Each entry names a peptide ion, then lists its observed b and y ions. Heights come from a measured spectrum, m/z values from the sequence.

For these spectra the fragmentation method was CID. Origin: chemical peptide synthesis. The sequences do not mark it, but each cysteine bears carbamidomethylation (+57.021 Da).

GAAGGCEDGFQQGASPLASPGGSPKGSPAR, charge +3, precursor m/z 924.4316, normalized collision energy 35
mz 314.146 intens 2 = b5
mz 343.209 intens 4 = y3
mz 356.709 intens 4 = y7(2+)
mz 400.225 intens 4 = y8(2+)
mz 428.735 intens 2 = y9(2+)
mz 430.241 intens 3 = y4
mz 457.246 intens 8 = y10(2+)
mz 474.177 intens 3 = b6
mz 487.262 intens 11 = y5
mz 505.773 intens 79 = y11(2+)
mz 549.289 intens 62 = y12(2+)
mz 584.807 intens 34 = y13(2+)
mz 603.219 intens 4 = b7
mz 615.357 intens 3 = y6
mz 641.349 intens 4 = y14(2+)
mz 689.875 intens 100 = y15(2+)
mz 712.410 intens 22 = y7
mz 718.246 intens 17 = b8
mz 733.392 intens 76 = y16(2+)
mz 768.910 intens 17 = y17(2+)
mz 775.268 intens 7 = b9
mz 797.421 intens 93 = y18(2+)
mz 799.442 intens 8 = y8
mz 856.464 intens 10 = y9
mz 861.450 intens 52 = y19(2+)
mz 913.485 intens 11 = y10
mz 999.014 intens 15 = y21(2+)
mz 1010.538 intens 34 = y11
mz 1027.524 intens 76 = y22(2+)
mz 1050.395 intens 14 = b11
mz 1085.038 intens 58 = y23(2+)
mz 1097.570 intens 13 = y12
mz 1143.016 intens 3 = b25(2+)
mz 1149.559 intens 36 = y24(2+)
mz 1168.607 intens 8 = y13
mz 1178.453 intens 16 = b12
mz 1215.043 intens 4 = b27(2+)
mz 1229.574 intens 19 = y25(2+)
mz 1235.475 intens 3 = b13
mz 1258.085 intens 10 = y26(2+)
mz 1281.691 intens 1 = y14
mz 1286.596 intens 21 = y27(2+)
mz 1299.088 intens 1 = b29(2+)
mz 1306.512 intens 13 = b14
mz 1322.114 intens 9 = y28(2+)
mz 1357.633 intens 1 = y29(2+)
mz 1378.744 intens 6 = y15
mz 1393.544 intens 11 = b15
mz 1465.776 intens 2 = y16
mz 1603.681 intens 5 = b17
mz 1674.718 intens 7 = b18
mz 1761.750 intens 7 = b19

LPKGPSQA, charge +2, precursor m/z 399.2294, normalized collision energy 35
mz 211.144 intens 8 = b2
mz 218.114 intens 2 = y2
mz 290.676 intens 2 = b6(2+)
mz 305.146 intens 1 = y3
mz 339.239 intens 4 = b3
mz 342.687 intens 100 = y7(2+)
mz 354.706 intens 24 = b7(2+)
mz 459.220 intens 4 = y5
mz 493.313 intens 2 = b5
mz 580.345 intens 4 = b6
mz 587.315 intens 20 = y6
mz 684.367 intens 32 = y7
mz 708.404 intens 2 = b7

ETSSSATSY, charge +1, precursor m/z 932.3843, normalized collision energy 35
mz 318.130 intens 5 = b3
mz 370.161 intens 8 = y3
mz 405.162 intens 5 = b4
mz 441.198 intens 8 = y4
mz 492.194 intens 22 = b5
mz 528.230 intens 22 = y5
mz 563.231 intens 52 = b6
mz 615.262 intens 20 = y6
mz 664.278 intens 58 = b7
mz 702.294 intens 35 = y7
mz 751.310 intens 100 = b8

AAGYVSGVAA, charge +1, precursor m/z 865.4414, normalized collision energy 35
mz 363.166 intens 2 = b4
mz 404.214 intens 4 = y5
mz 462.235 intens 5 = b5
mz 503.282 intens 3 = y6
mz 549.267 intens 4 = b6
mz 606.288 intens 14 = b7
mz 705.357 intens 100 = b8
mz 723.367 intens 2 = y8
mz 776.394 intens 73 = b9
mz 794.404 intens 5 = y9

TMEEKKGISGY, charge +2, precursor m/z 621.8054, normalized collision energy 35
mz 182.081 intens 8 = y1
mz 233.095 intens 28 = b2
mz 239.103 intens 10 = y2
mz 310.141 intens 2 = b5(2+)
mz 326.135 intens 21 = y3
mz 362.138 intens 18 = b3
mz 376.719 intens 5 = y7(2+)
mz 439.219 intens 2 = y4
mz 441.240 intens 10 = y8(2+)
mz 459.242 intens 3 = b8(2+)
mz 491.181 intens 30 = b4
mz 502.758 intens 10 = b9(2+)
mz 505.761 intens 67 = y9(2+)
mz 531.268 intens 18 = b10(2+)
mz 571.282 intens 67 = y10(2+)
mz 624.335 intens 3 = y6
mz 747.371 intens 16 = b6
mz 752.430 intens 72 = y7
mz 804.392 intens 7 = b7
mz 881.473 intens 67 = y8
mz 917.476 intens 48 = b8
mz 1004.508 intens 7 = b9
mz 1010.515 intens 100 = y9
mz 1061.530 intens 3 = b10

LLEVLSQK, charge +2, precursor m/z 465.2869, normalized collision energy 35
mz 147.113 intens 3 = y1
mz 227.175 intens 37 = b2
mz 275.171 intens 1 = y2
mz 352.203 intens 4 = y6(2+)
mz 356.218 intens 10 = b3
mz 362.203 intens 19 = y3
mz 408.745 intens 5 = y7(2+)
mz 455.286 intens 18 = b4
mz 475.287 intens 14 = y4
mz 568.370 intens 11 = b5
mz 574.356 intens 21 = y5
mz 655.403 intens 2 = b6
mz 703.398 intens 100 = y6
mz 783.461 intens 3 = b7
mz 816.483 intens 5 = y7

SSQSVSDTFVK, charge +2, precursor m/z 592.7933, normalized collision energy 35
mz 175.071 intens 1 = b2
mz 246.181 intens 2 = y2
mz 303.130 intens 4 = b3
mz 390.162 intens 8 = b4
mz 393.250 intens 7 = y3
mz 489.230 intens 19 = b5
mz 494.297 intens 6 = y4
mz 505.761 intens 43 = y9(2+)
mz 549.277 intens 3 = y10(2+)
mz 576.262 intens 4 = b6
mz 609.324 intens 14 = y5
mz 691.289 intens 2 = b7
mz 696.356 intens 100 = y6
mz 792.337 intens 3 = b8
mz 795.425 intens 20 = y7
mz 882.457 intens 40 = y8
mz 939.405 intens 2 = b9
mz 1010.515 intens 4 = y9
mz 1038.474 intens 10 = b10

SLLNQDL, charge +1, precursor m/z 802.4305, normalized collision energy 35
mz 314.207 intens 3 = b3
mz 375.187 intens 13 = y3
mz 428.250 intens 14 = b4
mz 489.230 intens 26 = y4
mz 556.309 intens 33 = b5
mz 602.314 intens 35 = y5
mz 671.336 intens 100 = b6
mz 715.398 intens 2 = y6

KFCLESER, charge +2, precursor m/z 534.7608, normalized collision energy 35
mz 175.119 intens 15 = y1
mz 276.171 intens 8 = b2
mz 304.162 intens 2 = y2
mz 317.164 intens 4 = y5(2+)
mz 391.194 intens 24 = y3
mz 397.179 intens 3 = y6(2+)
mz 436.201 intens 4 = b3
mz 447.705 intens 2 = b7(2+)
mz 470.713 intens 14 = y7(2+)
mz 520.236 intens 20 = y4
mz 549.285 intens 3 = b4
mz 633.320 intens 35 = y5
mz 678.328 intens 8 = b5
mz 765.360 intens 3 = b6
mz 793.351 intens 79 = y6
mz 894.403 intens 19 = b7
mz 940.419 intens 100 = y7